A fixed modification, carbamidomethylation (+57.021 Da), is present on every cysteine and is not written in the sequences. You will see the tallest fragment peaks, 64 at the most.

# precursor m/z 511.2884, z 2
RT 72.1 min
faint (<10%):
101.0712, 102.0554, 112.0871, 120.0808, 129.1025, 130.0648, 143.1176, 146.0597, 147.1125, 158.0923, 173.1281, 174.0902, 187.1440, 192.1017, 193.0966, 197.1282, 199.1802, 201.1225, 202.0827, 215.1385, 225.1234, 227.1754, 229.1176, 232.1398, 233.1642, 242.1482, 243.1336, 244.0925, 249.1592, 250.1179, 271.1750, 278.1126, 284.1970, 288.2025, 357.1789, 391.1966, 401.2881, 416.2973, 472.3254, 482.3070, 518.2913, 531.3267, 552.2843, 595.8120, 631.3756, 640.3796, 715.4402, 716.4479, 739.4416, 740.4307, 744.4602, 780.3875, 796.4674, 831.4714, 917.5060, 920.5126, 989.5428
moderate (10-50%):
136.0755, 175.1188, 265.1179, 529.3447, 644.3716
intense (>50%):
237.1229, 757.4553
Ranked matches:
* TYLDGALLR: secure
Mods: none; Calculated mass: 1020.5604 Da; Matched intensity: 70%; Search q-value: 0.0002; Measured neutral mass: 1020.562 Da; Order taken from the database: none
Fragment matches: immonium R-NH3 = 112.0871, immonium Y = 136.0755, y1-NH3 = 158.0923, y1 = 175.1188, int(LL-CO) = 199.1802, int(LD-CO) = 201.1225, int(LL) = 227.1754, int(LD) = 229.1176, a2 = 237.1229, int(GAL) = 242.1482, int(DGA) = 244.0925, b2 = 265.1179, y2-NH3 = 271.1750, y2 = 288.2025, int(LDGA) = 357.1789, y3 = 401.2881, y4 = 472.3254, y5 = 529.3447, y6 = 644.3716, y7-H2O = 739.4416, y7-NH3 = 740.4307, y7 = 757.4553, y8 = 920.5126

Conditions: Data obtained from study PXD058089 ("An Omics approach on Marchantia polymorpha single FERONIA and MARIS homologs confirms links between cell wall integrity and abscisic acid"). The sample material stems from Marchantia polymorpha. Recorded for this sample: run type: fraction series; material: thallus with rhizoids; pooled conditions: Tak-1, Tak-2, Mpfer-1, Mpmri-1; extract: strong cation exchange fractionation; fraction: SCX fraction 7. Proteolysis: trypsin. The instrument in this experiment was Q Exactive Plus; ions were fragmented by HCD.